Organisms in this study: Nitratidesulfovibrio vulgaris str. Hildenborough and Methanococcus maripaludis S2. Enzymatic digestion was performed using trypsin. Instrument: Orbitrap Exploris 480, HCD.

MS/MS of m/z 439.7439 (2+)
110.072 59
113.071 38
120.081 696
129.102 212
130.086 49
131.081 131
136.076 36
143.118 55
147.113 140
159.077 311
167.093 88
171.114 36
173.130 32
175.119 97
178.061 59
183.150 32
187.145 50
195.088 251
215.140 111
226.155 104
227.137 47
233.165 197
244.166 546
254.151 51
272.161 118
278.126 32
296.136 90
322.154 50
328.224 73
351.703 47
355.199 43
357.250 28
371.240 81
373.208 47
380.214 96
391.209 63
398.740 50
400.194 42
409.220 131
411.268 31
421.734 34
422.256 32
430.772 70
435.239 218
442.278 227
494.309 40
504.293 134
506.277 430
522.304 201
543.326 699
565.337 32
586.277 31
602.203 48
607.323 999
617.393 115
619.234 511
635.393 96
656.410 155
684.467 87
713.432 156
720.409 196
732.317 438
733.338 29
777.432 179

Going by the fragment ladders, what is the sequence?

The precursor ion (m/z 439.7439, charge 2+) has a neutral mass of 877.473 Da.

y-ion series, C-terminus onward, starting at 19.018 (water plus a proton):
y1 175.119: +156.101 = R
y2 322.154: +147.035 = M(+15.99)
y3 435.239: +113.085 = L/I
y4 506.277: +71.038 = A
y5 607.323: +101.046 = T
y6 720.409: +113.086 = L/I
y7 777.432: +57.023 = G
From: last y ion; to: whole peptide (MH+); difference: 101.05 = T

Starting from a proton (1.007), the b series reads from the N-terminus:
b2 159.077: +158.070 = a mass that would fit A + S, or G + T
b3 272.161: +113.084 = L/I
b4 373.208: +101.047 = T

Answer: the peptide is TGLTALM[Oxidation]R, with calculated mass 877.469 Da. Telling L from I takes more than these masses.

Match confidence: 99%
Fragment annotation:
| m/z | ion |
|---|---|
| 175.12 | y1 |
| 322.15 | y2 |
| 435.24 | y3 |
| 506.28 | y4 |
| 607.32 | y5 |
| 720.41 | y6 |
| 777.43 | y7 |
| 159.08 | b2 |
| 272.16 | b3 |
| 373.21 | b4 |
| 371.24 | y3-CH4SO |
| 442.28 | y4-CH4SO |
| 543.33 | y5-CH4SO |
| 656.41 | y6-CH4SO |
| 351.70 | y6-H2O^2 |
| 713.43 | y7-CH4SO |
| 380.21 | y7-H2O^2 |
| 254.15 | b3-H2O |
| 355.20 | b4-H2O |
| 131.08 | a2 |
| 244.17 | a3 |